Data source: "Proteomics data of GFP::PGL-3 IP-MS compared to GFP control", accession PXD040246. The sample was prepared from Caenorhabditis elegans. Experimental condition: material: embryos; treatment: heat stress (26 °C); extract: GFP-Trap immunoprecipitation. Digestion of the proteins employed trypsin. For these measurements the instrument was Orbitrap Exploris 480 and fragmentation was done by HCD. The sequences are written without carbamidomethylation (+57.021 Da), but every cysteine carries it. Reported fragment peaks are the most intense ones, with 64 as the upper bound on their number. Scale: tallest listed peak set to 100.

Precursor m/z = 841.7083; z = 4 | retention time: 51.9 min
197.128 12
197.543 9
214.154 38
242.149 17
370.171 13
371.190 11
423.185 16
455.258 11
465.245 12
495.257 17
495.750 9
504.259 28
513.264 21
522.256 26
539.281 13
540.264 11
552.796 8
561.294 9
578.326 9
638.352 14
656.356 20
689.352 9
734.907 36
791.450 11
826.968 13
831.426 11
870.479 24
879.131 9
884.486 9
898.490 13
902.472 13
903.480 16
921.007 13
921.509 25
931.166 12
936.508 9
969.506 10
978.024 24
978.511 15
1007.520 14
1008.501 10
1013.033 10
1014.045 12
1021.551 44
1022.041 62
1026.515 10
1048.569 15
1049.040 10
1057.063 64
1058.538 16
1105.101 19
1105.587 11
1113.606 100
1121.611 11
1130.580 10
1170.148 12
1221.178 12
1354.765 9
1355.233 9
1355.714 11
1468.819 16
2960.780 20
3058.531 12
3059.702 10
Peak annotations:
689.352 → y6
831.426 → y8 +AA
902.472 → y9 +A
1130.580 → y11 +DI
1468.819 → y14 +PIK
734.907 → y14²⁺
791.450 → y15²⁺ +L
826.968 → y16²⁺ +A
870.479 → y17²⁺ +S
921.007 → y18²⁺ +T
978.024 → y19²⁺ +N
1021.551 → y20²⁺ +S
1057.063 → y21²⁺ +A
1113.606 → y22²⁺ +I
1170.148 → y23²⁺ +I
884.486 → y26³⁺ +PNT
903.480 → y27³⁺ +G
936.508 → y28³⁺ +V
242.149 → b2 +QI
371.190 → b3 +E
656.356 → b6 +SVV
969.506 → y19-NH3²⁺
1013.033 → y20-NH3²⁺
1048.569 → y21-NH3²⁺
1105.101 → y22-NH3²⁺
539.281 → b5-H2O
540.264 → b5-NH3
638.352 → b6-H2O
1007.520 → b10-H2O
1008.501 → b10-NH3
214.154 → a2
370.171 → GPNT internal
921.509 → y18²⁺ iso1
Likeliest peptide: QIESVVGPNTIIASNTSALPIKDIAAASSRPDK
Est. probability: 99%
Mass error: -0.1 ppm | Intensity explained: 60% | Cleavages seen: 19 of 32 | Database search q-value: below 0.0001 | Protein: Trifunctional enzyme subunit alpha, mitochondrial (ech-1.2, Q9GYT0) | Neutral mass: 3362.804 Da | Stretches of unproven order: Q1-I2, S4-V5, P8-T10, P20-K22, D23-I24, S28-K33